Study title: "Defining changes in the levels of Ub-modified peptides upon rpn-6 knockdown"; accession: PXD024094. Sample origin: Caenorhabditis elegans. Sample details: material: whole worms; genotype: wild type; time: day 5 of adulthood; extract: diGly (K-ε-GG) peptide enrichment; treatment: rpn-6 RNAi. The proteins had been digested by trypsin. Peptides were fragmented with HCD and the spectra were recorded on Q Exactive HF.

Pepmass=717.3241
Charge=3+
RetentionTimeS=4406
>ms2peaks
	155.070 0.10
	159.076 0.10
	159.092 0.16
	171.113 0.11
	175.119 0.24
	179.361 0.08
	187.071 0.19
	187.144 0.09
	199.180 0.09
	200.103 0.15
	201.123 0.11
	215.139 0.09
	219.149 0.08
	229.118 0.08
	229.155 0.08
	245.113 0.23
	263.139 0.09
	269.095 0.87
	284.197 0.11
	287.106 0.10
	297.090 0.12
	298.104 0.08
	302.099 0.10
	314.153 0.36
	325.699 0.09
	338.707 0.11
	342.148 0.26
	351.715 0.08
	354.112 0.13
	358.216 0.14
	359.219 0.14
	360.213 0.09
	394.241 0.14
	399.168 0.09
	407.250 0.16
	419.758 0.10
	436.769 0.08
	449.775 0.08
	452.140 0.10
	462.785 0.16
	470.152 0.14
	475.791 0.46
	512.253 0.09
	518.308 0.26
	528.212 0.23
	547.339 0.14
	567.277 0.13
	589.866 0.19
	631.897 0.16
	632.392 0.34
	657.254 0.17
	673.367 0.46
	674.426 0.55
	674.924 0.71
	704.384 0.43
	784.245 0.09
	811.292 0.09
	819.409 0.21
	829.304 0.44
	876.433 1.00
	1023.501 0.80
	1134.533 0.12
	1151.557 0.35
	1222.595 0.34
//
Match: C(nem)IGEEGDVAQFGDWTK(gg)R, 99%
Modifications: N-ethylmaleimide on C1 and a diglycine remnant of ubiquitin on K16; Calculated monoisotopic mass: 2148.9535 Da; Cleavages seen: 13 of 16; Species: Caenorhabditis elegans; Precursor neutral mass: 2148.950 Da; Peptide ends: one end was not made by the enzyme
Matched peaks: 159.076 is GE-CO internal, 159.092 is imm. W, 171.113 is IG internal, 175.119 is y1, 187.071 is GE internal, 200.103 is AQ internal, 302.099 is EGD internal, 314.153 is a2, 342.148 is b2, 399.168 is b3, 512.253 is y7^2, 518.308 is y3, 528.212 is b4, 567.277 is y8-H2O^2, 657.254 is b5, 704.384 is y4, 811.292 is b7-H2O, 819.409 is y5, 829.304 is b7, 876.433 is y6, 1023.501 is y7, 1134.533 is y8-NH3, 1151.557 is y8, 1222.595 is y9